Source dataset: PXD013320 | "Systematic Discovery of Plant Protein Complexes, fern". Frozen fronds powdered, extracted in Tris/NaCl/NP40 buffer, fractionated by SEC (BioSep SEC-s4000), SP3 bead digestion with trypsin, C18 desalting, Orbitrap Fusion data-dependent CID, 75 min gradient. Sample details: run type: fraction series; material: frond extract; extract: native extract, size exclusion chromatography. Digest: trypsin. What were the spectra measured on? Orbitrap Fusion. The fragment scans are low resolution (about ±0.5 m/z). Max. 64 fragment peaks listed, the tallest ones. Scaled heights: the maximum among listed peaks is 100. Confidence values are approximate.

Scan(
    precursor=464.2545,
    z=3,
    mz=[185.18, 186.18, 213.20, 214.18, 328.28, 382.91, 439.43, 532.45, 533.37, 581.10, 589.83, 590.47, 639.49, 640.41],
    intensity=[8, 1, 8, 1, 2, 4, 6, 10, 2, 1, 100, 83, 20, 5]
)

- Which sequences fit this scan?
  IVDWLAENFKR (0.99)

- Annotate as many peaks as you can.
  382.91 y6(2+), 439.43 y7(2+), 532.45 y8(2+), 589.83 y9(2+), 639.49 y10(2+), 213.20 b2, 328.28 b3, 185.18 a2

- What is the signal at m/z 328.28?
  At m/z 328.28 the ion is b3, which denotes the first 3 residues (IVD), charge 1+.